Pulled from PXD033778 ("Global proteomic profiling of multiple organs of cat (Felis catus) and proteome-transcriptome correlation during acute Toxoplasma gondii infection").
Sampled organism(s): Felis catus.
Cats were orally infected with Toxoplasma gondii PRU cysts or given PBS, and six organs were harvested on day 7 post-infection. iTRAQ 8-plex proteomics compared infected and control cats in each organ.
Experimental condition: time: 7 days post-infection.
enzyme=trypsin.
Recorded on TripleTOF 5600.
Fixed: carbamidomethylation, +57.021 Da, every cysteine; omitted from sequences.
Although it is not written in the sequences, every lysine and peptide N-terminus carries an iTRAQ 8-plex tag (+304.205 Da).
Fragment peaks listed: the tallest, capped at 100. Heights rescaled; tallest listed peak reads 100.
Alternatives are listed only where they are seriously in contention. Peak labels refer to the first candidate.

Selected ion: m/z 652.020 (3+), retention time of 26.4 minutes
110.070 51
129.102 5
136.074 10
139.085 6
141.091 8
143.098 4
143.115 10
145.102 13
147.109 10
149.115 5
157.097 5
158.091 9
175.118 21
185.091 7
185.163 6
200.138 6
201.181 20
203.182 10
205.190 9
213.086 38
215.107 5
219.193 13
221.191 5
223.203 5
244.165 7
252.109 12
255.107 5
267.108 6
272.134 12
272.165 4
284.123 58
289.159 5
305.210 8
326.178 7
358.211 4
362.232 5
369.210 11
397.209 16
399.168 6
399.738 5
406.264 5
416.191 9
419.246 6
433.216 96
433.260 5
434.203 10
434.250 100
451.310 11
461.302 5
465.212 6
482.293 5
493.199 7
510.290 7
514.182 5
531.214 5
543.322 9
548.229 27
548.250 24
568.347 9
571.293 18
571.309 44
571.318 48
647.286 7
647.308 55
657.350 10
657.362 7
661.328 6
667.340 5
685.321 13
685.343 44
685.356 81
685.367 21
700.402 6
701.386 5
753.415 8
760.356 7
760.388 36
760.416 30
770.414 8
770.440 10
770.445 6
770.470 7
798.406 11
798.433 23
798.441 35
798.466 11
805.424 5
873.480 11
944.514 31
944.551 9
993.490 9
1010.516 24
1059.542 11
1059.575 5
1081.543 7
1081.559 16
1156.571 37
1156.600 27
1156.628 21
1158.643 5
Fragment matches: immonium H = 110.07, y1-NH3 = 158.09, y1 = 175.12, internal PD-CO = 185.09, internal PD = 213.09, internal HN = 252.11, y2-NH3 = 272.13, internal PDA = 284.12, y2 = 289.16, intact tag = 305.21, internal LPDA = 397.21, a1 = 406.26, y4-NH3 = 416.19, y4 = 433.22, b1 = 434.25, internal PDALL = 510.29, y5-NH3 = 531.21, a2 = 543.32, y5 = 548.25, b2 = 571.32, y6 = 647.31, a3 = 657.36, b3-H2O = 667.34, b3 = 685.36, y7 = 760.39, a4 = 770.45, b4 = 798.44, y8 = 873.48, y9 = 944.51, b6-NH3 = 993.49, b6 = 1010.52, y10 = 1059.54, b7 = 1081.56, y11 = 1156.60
Interpretation: EHNLPDALLVDGSNR
Assignment confidence: fairly confident, 90%
Mods: only the fixed ones | Chemical formula: C76[13C]7H136N25[15N]O28 | Theoretical neutral mass: 1953.0223 Da | Intensity explained: 57% | Bonds covered: 13 of 14 | Protein match: Collagen alpha-4(VI) chain-like (COL6A3, A0ABI7ZRI3) | Taxon: Felis catus | Order taken from the database: G12-S13